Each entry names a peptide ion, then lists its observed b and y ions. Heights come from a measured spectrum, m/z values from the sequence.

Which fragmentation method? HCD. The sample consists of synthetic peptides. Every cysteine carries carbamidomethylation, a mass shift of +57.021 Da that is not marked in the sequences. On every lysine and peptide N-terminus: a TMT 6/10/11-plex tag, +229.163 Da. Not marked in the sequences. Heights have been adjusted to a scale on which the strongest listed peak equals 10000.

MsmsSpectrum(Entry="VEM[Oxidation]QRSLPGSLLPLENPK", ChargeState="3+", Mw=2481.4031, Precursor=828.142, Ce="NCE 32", m_z=np.array([329.239,376.276,458.281,463.779,473.328,488.758,520.321,545.300,587.371,665.853,697.416,716.414,722.395,778.937,827.463,829.498,884.005,926.551,939.554,948.527,1005.548,1039.635,1089.592,1393.825,1443.783,1556.867]), intensity=np.array([833,1389,555,3889,8057,278,555,555,3057,1111,278,2500,3333,5835,555,6943,555,10000,278,833,833,833,278,555,278,1111]), assignment=["b1","y1","b2","y6²⁺","y2","b6²⁺","y7²⁺","b7²⁺","y3","b10²⁺","y11²⁺","y4","b11²⁺","b12²⁺","b13²⁺","y5","b14²⁺","y6","y15²⁺","b15²⁺","b16²⁺","y7","b7","y11","b11","b12"])

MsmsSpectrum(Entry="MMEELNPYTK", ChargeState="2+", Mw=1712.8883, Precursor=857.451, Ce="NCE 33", m_z=np.array([361.211,376.276,477.323,492.251,621.294,640.387,737.440,750.336,851.482,863.420,964.567,977.463,1093.609,1222.652]), intensity=np.array([4600,7202,3000,2300,3999,1100,10000,6299,3101,4800,1100,5801,800,800]), assignment=["b1","y1","y2","b2","b3","y3","y4","b4","y5","b5","y6","b6","y7","y8"])

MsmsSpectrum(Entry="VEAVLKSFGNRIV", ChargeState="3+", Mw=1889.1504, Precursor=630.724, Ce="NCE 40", m_z=np.array([118.086,231.170,329.239,387.271,458.281,501.314,529.318,549.868,558.336,575.351,593.384,628.387,631.893,666.918,681.427,695.429,705.404,716.945,741.471,752.450,781.467,792.436,1149.694,1262.778,1561.926]), intensity=np.array([900,3201,8701,1200,8301,2000,10000,9302,2400,1500,5801,7598,2700,2900,1801,2600,2000,3501,2600,5400,6099,4099,1100,1100,500]), assignment=["y1","y2","b1","y3","b2","y4","b3","b6²⁺","y5","y8²⁺","b7²⁺","b4","y9²⁺","b8²⁺","y10²⁺","b9²⁺","y6","y11²⁺","b5","b10²⁺","y12²⁺","y7","y8","y9","y12"])

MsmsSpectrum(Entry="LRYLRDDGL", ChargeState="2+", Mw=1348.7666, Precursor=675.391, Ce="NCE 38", m_z=np.array([132.102,189.123,343.254,466.306,499.355,504.267,523.819,575.278,581.333,609.843,688.362,775.503,851.426,1007.527]), intensity=np.array([500,300,500,1899,600,300,3601,300,10000,2000,200,300,700,200]), assignment=["y1","y2","b1","b5²⁺","b2","y8²⁺","b6²⁺","y5","b7²⁺","b8²⁺","y6","b4","y7","y8"])